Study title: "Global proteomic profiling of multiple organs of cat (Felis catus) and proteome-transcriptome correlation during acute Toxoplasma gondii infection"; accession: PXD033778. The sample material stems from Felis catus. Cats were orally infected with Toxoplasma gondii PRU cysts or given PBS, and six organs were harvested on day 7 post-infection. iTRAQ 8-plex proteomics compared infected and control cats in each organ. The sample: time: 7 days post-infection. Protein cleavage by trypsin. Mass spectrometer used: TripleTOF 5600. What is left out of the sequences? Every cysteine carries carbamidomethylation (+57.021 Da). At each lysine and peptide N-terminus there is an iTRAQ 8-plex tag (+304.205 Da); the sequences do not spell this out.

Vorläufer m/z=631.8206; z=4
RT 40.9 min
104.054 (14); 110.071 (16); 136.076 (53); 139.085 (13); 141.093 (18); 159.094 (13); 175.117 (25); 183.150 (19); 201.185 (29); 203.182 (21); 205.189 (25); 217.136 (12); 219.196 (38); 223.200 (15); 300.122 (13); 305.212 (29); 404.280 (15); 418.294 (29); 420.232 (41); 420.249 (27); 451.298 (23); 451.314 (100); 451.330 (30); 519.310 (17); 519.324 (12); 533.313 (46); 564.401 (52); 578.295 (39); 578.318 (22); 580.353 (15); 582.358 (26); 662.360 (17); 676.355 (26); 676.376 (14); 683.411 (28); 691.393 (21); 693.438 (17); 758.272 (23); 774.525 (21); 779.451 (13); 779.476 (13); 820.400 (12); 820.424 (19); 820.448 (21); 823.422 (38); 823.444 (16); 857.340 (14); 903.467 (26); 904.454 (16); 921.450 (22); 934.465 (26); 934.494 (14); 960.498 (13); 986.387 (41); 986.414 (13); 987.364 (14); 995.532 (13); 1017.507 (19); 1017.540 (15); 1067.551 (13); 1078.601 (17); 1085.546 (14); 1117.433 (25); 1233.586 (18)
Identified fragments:
mz,ion
104.054,immonium M
110.071,immonium H
175.117,y1
305.212,intact tag
418.294,b1
533.313,b2
662.360,b3
676.355,y6
820.424,b5
823.422,y7
934.465,b6
960.498,y8
1017.507,y9
1233.586,y11
Peptide: LDETGNLMISEGHFASETIR - 99%
Precursor mass error: -1.9 ppm
Matched intensity: 23%
Cleavages seen: 11 of 19
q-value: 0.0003
Protein: Spectrin alpha, non-erythrocytic 1 (SPTAN1, A0ABI8AFI9)
Organism: Felis catus